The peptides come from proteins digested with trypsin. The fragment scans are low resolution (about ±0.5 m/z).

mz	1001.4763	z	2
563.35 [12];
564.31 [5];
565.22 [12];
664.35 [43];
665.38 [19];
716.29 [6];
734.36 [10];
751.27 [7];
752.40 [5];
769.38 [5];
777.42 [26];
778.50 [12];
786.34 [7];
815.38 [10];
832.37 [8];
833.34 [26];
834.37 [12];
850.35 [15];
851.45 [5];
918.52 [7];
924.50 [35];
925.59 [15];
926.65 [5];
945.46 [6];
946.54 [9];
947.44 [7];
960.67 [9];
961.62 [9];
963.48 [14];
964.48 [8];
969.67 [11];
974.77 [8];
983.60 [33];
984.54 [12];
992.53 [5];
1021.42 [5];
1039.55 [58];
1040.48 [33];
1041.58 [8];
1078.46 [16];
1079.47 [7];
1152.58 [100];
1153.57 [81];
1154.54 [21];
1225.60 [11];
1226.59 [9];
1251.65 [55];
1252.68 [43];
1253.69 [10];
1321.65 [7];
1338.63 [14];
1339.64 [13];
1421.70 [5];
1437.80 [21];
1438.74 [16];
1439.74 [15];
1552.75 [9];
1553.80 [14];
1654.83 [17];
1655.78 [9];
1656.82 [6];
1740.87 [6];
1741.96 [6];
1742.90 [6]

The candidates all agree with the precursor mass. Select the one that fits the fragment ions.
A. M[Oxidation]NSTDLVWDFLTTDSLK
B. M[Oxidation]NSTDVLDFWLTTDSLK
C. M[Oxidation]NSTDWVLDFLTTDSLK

C, M[Oxidation]NSTDWVLDFLTTDSLK. Matched b and y ions: 16 for A, 14 for B and 20 for C.

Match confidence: 0.99
Interpreted peaks:
563.35: y5
664.35: y6
777.42: y7
924.50: y8
1039.55: y9
1152.58: y10
1251.65: y11
1437.80: y12
1552.75: y13
1740.87: y15
565.22: b5
751.27: b6
850.35: b7
963.48: b8
1078.46: b9
1225.60: b10
1338.63: b11
1655.78: b14
1021.42: y9-H2O
734.36: b6-NH3
832.37: b7-H2O
833.34: b7-NH3
945.46: b8-H2O
1321.65: b11-NH3
1421.70: b12-H2O
992.53: precursor-H2O^2+
564.31: y5 M+1
665.38: y6 M+1
752.40: b6 M+1
778.50: y7 M+1
834.37: b7-NH3 M+1
851.45: b7 M+1
925.59: y8 M+1
964.48: b8 M+1
1040.48: y9 M+1
1079.47: b9 M+1
1153.57: y10 M+1
1226.59: b10 M+1
1252.68: y11 M+1
1339.64: b11 M+1
1438.74: y12 M+1
1656.82: b14 M+1
1741.96: y15 M+1